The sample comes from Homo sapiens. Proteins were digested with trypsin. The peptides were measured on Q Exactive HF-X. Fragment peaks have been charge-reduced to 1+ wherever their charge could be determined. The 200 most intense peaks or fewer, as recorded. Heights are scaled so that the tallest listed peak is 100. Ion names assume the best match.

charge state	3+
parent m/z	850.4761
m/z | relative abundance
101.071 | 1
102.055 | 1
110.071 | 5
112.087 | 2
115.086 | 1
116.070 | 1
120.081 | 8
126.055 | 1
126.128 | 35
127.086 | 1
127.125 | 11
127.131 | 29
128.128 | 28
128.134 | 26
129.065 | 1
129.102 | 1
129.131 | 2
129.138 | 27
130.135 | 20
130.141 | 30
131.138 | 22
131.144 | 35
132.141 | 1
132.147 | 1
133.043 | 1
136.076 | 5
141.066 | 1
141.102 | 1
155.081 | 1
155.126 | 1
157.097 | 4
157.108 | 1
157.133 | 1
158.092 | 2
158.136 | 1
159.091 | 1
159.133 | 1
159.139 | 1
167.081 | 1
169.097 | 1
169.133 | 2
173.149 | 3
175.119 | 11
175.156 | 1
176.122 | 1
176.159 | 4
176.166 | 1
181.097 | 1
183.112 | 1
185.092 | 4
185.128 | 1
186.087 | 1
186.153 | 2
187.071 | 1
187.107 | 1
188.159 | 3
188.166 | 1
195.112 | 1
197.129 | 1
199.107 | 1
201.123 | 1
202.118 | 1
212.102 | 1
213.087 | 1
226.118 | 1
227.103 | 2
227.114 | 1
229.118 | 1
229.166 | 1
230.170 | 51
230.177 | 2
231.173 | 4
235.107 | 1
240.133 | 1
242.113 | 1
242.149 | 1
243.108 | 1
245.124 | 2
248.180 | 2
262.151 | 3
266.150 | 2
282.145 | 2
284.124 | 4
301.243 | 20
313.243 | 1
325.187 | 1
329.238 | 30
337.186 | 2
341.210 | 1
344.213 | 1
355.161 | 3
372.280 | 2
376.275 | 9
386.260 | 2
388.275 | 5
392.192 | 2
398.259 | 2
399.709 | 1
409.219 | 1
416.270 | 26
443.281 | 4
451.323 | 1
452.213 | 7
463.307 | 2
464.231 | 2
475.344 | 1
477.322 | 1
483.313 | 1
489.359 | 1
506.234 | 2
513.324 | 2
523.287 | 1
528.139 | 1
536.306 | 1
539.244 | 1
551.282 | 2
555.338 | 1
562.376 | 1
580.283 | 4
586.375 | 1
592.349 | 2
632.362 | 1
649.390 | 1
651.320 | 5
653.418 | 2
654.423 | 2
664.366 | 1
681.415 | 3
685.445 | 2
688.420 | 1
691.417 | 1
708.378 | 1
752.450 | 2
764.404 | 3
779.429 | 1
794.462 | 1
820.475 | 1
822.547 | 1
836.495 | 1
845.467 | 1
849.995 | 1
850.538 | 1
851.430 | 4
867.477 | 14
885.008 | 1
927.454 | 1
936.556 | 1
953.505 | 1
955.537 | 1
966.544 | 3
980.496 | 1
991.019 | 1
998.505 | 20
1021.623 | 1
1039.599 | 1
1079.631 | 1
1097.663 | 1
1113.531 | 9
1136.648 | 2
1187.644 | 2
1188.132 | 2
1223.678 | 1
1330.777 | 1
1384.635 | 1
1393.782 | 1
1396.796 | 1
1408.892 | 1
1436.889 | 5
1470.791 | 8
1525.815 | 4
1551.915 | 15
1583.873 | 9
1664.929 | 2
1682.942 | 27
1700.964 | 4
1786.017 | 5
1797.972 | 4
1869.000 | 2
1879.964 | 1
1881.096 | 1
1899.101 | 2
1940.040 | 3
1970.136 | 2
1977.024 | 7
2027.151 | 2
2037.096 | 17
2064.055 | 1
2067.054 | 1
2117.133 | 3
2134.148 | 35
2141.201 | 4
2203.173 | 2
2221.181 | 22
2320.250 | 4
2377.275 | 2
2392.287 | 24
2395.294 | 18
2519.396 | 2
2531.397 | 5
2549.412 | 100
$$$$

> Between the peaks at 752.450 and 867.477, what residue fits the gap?
They sit 115.027 apart, and that matches aspartate (D) (residue mass 115.027).

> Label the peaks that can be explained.
101.071 → internal-AG-CO
112.087 → Imm-R-NH3
120.081 → Imm-F
126.128 → reporter ion
127.125 → reporter ion
127.131 → reporter ion
128.128 → reporter ion
128.134 → reporter ion
129.065 → internal-AG
129.131 → reporter ion
129.138 → reporter ion
130.135 → reporter ion
130.141 → reporter ion
131.138 → reporter ion
131.144 → reporter ion
132.141 → reporter ion isotope
132.147 → reporter ion isotope
141.102 → internal-PA-CO
157.097 → internal-SP-CO
157.108 → y1-H2O
157.133 → internal-LA-CO
158.092 → y1-NH3
167.081 → internal-SP-H2O
169.097 → internal-PA
175.119 → y1
176.122 → y1 isotope
183.112 → internal-SL-H2O
185.092 → internal-SP
185.128 → internal-LA
187.071 → internal-AD
195.112 → internal-PP
201.123 → internal-SL
230.170 → intact tag
231.173 → intact tag isotope
235.107 → internal-FS
240.133 → internal-PAA
242.149 → internal-LAG
243.108 → internal-AGN
245.124 → y2-NH3
262.151 → y2
266.150 → internal-PPA
282.145 → internal-SPP
301.243 → a1
329.238 → b1
337.186 → internal-PPAA
355.161 → internal-PAAD
388.275 → a2
392.192 → y3-NH3
398.259 → b2-H2O
409.219 → y3
416.270 → b2
452.213 → internal-PPAAD
506.234 → y4-NH3
513.324 → b3
551.282 → internal-PPAADV
580.283 → y5
586.375 → internal-LK(+229.16)D
651.320 → y6
653.418 → a5
681.415 → b5
685.445 → internal-DVLK(+229.16)
752.450 → b6
764.404 → y7
867.477 → b7
966.544 → b8
980.496 → y9-H2O
998.505 → y9
1079.631 → b9
1113.531 → y10
1408.892 → a10
1436.889 → b10
1470.791 → y11
1551.915 → b11
1583.873 → y12
1664.929 → y13-H2O
1682.942 → y13
1786.017 → b13
1797.972 → y14
1869.000 → y15
1881.096 → b14-H2O
1899.101 → b14
1940.040 → y16
1970.136 → b15
2027.151 → b16
2037.096 → y17
2117.133 → y18-NH3
2134.148 → y18
2141.201 → b17
2203.173 → y19-H2O
2221.181 → y19
2549.412 → precursor

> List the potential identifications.
(+229.16)-VSPPAADVLK(+229.16)DFSLAGNFSR - 99%

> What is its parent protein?
Transforming acidic coiled-coil-containing protein 2 (TACC2, O95359), residues 961 to 980.